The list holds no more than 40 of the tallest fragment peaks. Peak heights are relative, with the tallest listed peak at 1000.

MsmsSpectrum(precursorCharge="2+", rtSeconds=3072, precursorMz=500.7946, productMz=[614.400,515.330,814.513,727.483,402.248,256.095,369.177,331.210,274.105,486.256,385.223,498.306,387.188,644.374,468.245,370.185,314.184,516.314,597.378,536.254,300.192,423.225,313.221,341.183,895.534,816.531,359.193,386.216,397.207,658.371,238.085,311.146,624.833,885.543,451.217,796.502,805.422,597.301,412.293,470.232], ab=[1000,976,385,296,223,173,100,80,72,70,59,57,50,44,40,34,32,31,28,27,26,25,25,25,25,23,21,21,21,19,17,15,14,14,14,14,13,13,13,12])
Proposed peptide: DASLVIAGVR (0.99)
Mods: none
Calculated mass: 999.5713 Da
Bond coverage: 7 of 9
Protein: Hyaluronan and proteoglycan link protein 2 (HAPLN2, Q9GZV7)
Location: 110-119
Protein's organism: Homo sapiens
Order not fixed by the main ion series: G8-R10
Matched peaks: b3-H2O 256.10; b3 274.11; int(SLV) 300.19; y3-NH3 314.18; y3 331.21; a4 359.19; b4-H2O 369.18; y4-NH3 385.22; b4 387.19; y4 402.25; b5-H2O 468.25; b5 486.26; y5-NH3 498.31; y5 515.33; y6-NH3 597.38; y6 614.40; y7 727.48; y8-H2O 796.50; y8 814.51; y9 885.54

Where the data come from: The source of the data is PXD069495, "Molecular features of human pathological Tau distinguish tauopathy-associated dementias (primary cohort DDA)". This sample is of Homo sapiens origin. Sample details: material: cerebral cortex; clinical group: chronic traumatic encephalopathy; extract: sarkosyl-insoluble fraction. Proteins were cut into peptides with trypsin. Instrument for these spectra: timsTOF Pro.